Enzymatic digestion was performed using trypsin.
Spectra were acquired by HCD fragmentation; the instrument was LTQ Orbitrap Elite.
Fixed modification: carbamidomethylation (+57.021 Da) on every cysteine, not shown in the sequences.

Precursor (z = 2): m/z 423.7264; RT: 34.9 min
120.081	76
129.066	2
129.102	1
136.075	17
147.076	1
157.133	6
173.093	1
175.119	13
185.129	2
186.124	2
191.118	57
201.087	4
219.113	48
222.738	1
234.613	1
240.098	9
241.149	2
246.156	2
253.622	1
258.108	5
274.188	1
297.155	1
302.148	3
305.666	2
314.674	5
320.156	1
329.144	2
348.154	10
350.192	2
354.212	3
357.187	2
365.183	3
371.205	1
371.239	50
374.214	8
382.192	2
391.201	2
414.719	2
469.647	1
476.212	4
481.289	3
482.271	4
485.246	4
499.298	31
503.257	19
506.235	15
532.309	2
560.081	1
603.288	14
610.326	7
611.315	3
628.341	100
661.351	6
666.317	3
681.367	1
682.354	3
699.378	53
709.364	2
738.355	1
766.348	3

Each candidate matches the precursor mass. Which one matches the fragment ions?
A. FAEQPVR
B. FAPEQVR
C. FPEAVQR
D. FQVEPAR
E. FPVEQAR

Answer: A
Matched b and y ions: 11 for A, 7 for B, 3 for C, 4 for D and 6 for E.

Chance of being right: 0.99
Interpreted peaks: 175.119: y1 +R, 274.188: y2 +V, 371.239: y3 +P, 499.298: y4 +Q, 628.341: y5 +E, 314.674: y5++, 699.378: y6 +A, 350.192: y6++, 219.113: b2 +FA, 348.154: b3 +E, 476.212: b4 +Q, 354.212: y3-NH3, 481.289: y4-H2O, 482.271: y4-NH3, 610.326: y5-H2O, 611.315: y5-NH3, 305.666: y5-H2O++, 681.367: y6-H2O, 682.354: y6-NH3, 191.118: a2, 414.719: precursor-H2O++, 173.093: internal AE-CO, 201.087: internal AE, 240.098: internal EQ-H2O, 258.108: internal EQ, 329.144: internal AEQ, 120.081: F immonium
Probable co-eluting peptide: ARYDPYEQAR (3+, m/z 423.54): 246.156: y2, 374.214: y3, 503.257: y4, 506.235: b4, 603.288: b5, 666.317: y5, 766.348: b6